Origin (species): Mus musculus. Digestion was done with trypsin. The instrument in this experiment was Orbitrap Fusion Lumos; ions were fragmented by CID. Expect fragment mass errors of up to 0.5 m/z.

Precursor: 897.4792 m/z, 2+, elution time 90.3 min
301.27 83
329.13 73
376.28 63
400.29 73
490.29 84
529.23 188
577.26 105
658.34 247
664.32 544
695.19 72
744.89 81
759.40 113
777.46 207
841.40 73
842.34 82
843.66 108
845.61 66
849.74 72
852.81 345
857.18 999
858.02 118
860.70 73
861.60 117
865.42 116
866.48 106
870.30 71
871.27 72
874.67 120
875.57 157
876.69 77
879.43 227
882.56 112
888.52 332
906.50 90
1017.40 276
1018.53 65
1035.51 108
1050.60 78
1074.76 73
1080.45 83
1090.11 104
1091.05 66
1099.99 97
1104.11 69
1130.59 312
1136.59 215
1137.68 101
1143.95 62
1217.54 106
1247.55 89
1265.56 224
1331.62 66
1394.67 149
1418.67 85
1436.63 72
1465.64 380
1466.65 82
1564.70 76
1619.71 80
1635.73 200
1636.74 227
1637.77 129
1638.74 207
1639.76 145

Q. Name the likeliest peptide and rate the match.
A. (+229.16)-VAEETEEISSNK(+229.16) [very strong]

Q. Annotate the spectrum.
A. {"301.27": "a1", "329.13": "b1", "376.28": "y1", "400.29": "b2", "490.29": "y2", "529.23": "b3", "577.26": "y3", "658.34": "b4", "664.32": "y4", "759.40": "b5", "777.46": "y5", "870.30": "b6-H2O", "906.50": "y6", "1017.40": "b7", "1035.51": "y7", "1130.59": "b8", "1136.59": "y8", "1137.68": "y8 isotope", "1217.54": "b9", "1247.55": "y9-H2O", "1265.56": "y9", "1394.67": "y10", "1418.67": "b11", "1465.64": "y11", "1466.65": "y11 isotope"}

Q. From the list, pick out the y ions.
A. y1, y2, y3, y4, y5, y6, y7, y8, y9, y10 and y11.

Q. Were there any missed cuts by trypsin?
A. It has none.

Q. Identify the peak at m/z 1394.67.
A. m/z 1394.67 represents y10, namely the last 10 residues (EETEEISSNK), charge 1+.